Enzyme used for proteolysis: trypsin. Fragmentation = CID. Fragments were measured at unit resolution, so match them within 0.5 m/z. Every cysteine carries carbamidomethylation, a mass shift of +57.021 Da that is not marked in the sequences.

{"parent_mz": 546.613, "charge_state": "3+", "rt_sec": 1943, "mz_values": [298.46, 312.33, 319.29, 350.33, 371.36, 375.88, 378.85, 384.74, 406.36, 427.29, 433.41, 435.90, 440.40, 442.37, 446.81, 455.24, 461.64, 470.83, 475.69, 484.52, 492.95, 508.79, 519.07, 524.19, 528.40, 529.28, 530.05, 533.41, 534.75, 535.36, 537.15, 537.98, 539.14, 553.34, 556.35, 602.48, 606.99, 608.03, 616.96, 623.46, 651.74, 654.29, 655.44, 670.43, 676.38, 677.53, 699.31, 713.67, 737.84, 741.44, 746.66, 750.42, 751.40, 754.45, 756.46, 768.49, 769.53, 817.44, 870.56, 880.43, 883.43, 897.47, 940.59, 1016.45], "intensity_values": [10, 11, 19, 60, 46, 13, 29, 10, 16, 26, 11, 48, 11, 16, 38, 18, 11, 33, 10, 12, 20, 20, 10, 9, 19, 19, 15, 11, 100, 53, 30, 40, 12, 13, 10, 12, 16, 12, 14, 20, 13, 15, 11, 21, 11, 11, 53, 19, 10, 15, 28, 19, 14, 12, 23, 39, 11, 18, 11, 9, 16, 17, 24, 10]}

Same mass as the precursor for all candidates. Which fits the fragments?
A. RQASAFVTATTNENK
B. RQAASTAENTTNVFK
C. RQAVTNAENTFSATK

Candidate C. Matches among the b and y ions: 3 for A, 6 for B and 19 for C.

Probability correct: 0.99
Interpreted peaks:
y3 319.29
b7²⁺ 371.36
y7²⁺ 384.74
y4 406.36
b8²⁺ 435.90
b4 455.24
b9²⁺ 492.95
y5 553.34
b5 556.35
b11²⁺ 616.96
y6 654.29
b6 670.43
b7 or y14²⁺ 741.44
b14²⁺ 746.66
y7 768.49
y7 iso1 769.53
b8 870.56
y8 897.47